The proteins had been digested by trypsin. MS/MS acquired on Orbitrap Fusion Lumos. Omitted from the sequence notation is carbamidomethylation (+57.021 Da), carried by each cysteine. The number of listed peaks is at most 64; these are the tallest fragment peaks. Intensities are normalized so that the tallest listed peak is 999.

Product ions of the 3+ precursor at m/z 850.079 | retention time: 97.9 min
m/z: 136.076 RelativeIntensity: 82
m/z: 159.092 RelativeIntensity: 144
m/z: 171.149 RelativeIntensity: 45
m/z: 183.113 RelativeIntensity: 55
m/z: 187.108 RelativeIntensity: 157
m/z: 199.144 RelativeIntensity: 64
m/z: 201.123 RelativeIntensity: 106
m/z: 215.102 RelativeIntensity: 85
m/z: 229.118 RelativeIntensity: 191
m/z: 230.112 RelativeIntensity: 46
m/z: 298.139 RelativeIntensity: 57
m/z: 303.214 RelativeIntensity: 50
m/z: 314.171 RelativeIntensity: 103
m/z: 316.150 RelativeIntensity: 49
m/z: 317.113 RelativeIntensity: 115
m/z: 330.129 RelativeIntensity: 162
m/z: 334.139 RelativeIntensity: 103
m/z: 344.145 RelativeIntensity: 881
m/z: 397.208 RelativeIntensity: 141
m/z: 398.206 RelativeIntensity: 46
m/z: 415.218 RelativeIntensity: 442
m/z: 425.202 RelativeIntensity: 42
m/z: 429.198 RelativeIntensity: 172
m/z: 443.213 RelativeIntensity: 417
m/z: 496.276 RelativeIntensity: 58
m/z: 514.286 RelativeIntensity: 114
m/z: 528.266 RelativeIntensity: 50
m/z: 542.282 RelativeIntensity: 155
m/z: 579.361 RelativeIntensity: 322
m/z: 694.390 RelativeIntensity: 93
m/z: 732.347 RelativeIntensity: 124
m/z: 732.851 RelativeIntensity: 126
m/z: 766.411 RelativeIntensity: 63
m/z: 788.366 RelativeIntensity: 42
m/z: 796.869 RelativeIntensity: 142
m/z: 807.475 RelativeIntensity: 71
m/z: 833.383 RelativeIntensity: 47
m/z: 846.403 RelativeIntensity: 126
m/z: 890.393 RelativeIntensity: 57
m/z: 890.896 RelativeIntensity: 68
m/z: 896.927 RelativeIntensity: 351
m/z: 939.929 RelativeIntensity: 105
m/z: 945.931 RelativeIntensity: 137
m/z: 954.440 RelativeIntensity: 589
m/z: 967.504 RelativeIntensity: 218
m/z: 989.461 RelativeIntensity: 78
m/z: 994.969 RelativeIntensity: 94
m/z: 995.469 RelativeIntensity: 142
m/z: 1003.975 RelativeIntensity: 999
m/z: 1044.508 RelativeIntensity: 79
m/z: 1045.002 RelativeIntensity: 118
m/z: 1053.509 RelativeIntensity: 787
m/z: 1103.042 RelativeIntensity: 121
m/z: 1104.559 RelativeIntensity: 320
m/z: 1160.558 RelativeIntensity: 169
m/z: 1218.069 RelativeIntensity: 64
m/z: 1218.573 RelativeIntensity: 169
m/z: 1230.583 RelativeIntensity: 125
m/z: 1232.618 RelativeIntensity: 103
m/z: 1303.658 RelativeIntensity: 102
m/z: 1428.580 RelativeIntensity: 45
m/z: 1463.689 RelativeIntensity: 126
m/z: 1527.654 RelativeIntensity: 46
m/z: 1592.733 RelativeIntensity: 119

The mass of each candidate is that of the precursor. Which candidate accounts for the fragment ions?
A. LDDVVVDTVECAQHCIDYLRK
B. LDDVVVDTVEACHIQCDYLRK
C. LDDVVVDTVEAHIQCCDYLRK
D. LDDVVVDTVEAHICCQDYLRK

A fits best. b and y ions matched: 24 for A, 20 for B, 19 for C and 19 for D.

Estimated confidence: confident
Assigned peaks: 136.076 imm Y, 171.149 VV-CO internal, 187.108 DV-CO internal, 199.144 VV internal, 201.123 a2, 215.102 DV internal, 229.118 b2, 303.214 y2, 314.171 DVV internal, 316.150 a3, 330.129 DDV internal, 344.145 b3, 415.218 a4, 425.202 b4-H2O, 429.198 DDVV internal, 443.213 b4, 514.286 a5, 542.282 b5, 579.361 y4, 694.390 y5, 732.347 y11++, 732.851 y11++ isotope, 796.869 y12++, 807.475 y6, 846.403 y13++, 896.927 y14++, 945.931 y15-NH3++, 954.440 y15++, 967.504 y7, 994.969 y16-H2O++, 995.469 y16-NH3++, 1003.975 y16++, 1044.508 y17-H2O++, 1045.002 y17-NH3++, 1053.509 y17++, 1103.042 y18++, 1104.559 y8, 1160.558 y19++, 1218.069 y20++, 1218.573 y20++ isotope, 1232.618 y9, 1303.658 y10, 1463.689 y11, 1592.733 y12